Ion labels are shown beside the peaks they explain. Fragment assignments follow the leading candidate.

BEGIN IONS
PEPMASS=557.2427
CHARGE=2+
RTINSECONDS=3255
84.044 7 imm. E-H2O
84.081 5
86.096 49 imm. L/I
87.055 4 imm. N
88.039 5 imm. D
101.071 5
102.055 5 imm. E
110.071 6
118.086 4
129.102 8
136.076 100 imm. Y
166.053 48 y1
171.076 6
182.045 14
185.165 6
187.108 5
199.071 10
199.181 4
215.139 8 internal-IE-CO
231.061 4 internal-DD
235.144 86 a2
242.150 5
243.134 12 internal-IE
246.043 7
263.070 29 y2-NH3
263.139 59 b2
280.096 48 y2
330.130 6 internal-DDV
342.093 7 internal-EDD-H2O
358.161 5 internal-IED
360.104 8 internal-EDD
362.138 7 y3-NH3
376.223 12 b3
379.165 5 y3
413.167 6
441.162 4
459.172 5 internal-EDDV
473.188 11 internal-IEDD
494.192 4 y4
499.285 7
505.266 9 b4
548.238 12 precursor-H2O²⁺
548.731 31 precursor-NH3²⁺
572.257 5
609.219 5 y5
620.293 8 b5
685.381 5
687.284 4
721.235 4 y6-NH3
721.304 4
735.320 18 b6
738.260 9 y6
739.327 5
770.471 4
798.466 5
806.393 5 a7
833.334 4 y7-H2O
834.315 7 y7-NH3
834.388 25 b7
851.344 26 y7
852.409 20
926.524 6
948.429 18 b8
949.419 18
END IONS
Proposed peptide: YVIEDDVNM[Oxidation] (confidence 0.99)
Modifications: oxidation on M9
Matched intensity: 80%
Cleavages seen: 7 of 8
Organism: Homo sapiens
Neutral mass: 1112.471 Da
Order taken from the database: Y1-V2

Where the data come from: The sample was sourced from Homo sapiens. The study characterises the HLA class I immunopeptidome of an Ewing sarcoma cell line expressing HLA-A*02:01 to find presented epitopes of the tumour-associated antigen LOXHD1. Cells were analysed before and after interferon gamma exposure, and the eluted peptides were fractionated into pools before LC-MS. Sample conditions: run type: fraction series; strain: SK-N-MC expressing HLA-A*02:01; material: cells; health: Ewing sarcoma; treatment: interferon gamma; dose: 100 IU/mL; time: 24 h; extract: HLA class I peptides (bb7.2 immunoprecipitation); fraction: 8. Enzyme field: none; sample not digested. MS2 spectra: HCD, acquired on Orbitrap Fusion.